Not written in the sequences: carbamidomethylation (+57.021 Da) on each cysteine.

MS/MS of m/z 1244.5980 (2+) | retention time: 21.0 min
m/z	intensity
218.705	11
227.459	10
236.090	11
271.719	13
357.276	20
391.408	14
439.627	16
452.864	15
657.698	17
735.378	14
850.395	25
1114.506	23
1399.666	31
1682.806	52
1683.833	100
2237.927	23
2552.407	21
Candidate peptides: {"ALIGFCGSPWTLATYMIEGEGSK": "about even, 60%"}
Precursor neutral mass: 2487.181 Da
What each peak is: 850.40 [y8], 1114.51 [y10], 1399.67 [y13], 1682.81 [y15]

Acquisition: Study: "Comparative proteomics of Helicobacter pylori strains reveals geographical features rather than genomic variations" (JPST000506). Experimental condition: organism: Helicobacter pylori. Proteolytic enzyme: trypsin.